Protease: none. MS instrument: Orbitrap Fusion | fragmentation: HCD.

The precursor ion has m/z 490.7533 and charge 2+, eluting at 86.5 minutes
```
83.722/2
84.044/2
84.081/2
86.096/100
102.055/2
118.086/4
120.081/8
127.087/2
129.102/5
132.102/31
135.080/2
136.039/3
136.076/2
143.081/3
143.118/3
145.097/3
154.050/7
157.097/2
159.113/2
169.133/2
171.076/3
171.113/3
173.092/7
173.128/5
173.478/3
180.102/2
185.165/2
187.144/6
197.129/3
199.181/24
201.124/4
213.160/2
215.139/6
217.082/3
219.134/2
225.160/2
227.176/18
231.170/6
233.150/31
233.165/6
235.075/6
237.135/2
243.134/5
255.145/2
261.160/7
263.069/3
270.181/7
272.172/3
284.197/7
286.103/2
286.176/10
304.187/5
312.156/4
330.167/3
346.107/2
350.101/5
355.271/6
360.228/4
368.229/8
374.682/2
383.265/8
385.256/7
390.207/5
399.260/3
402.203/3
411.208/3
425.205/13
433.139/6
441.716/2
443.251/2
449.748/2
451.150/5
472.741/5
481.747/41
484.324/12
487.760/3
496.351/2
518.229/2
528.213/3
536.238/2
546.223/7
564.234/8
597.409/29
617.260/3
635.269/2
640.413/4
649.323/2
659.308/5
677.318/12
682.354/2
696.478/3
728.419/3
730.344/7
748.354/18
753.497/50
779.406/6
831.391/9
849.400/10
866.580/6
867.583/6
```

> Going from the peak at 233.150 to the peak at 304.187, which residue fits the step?
Delta = 71.037; match: alanine (A) (residue mass 71.037).

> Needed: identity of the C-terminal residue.
Leucine or isoleucine, symbol L/I.

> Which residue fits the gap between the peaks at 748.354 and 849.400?
The gap amounts to 101.046; the matching residue is threonine (T) at residue mass 101.048.

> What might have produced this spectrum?
SM(+15.99)DTLLATL - 99%

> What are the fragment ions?
132.10: y1; 233.15: y2; 304.19: y3; 235.08: b2; 350.10: b3; 451.15: b4; 564.23: b5; 677.32: b6; 748.35: b7; 849.40: b8; 215.14: y2-18; 286.18: y3-18; 399.26: y4-18; 728.42: y7-18; 171.08: b2-64; 286.10: b3-64; 433.14: b4-18; 546.22: b5-18; 659.31: b6-18; 730.34: b7-18; 831.39: b8-18; 536.24: a5; 649.32: a6; 481.75: precursor-18^2+; 145.10: int. AT-28; 173.09: int. AT; 217.08: int. DT; 263.07: int. M(+15.99)D; 312.16: int. DTL-18; 330.17: int. DTL; 443.25: int. DTLL; 86.10: imm(L/I)
Another precursor seems to contribute: ILGVLVPRL (2+), giving 227.18: b2; 284.20: b3; 383.27: b4; 385.26: y3; 484.32: y4; 496.35: b5; 597.41: y5; 696.48: y6; 753.50: y7; 866.58: y8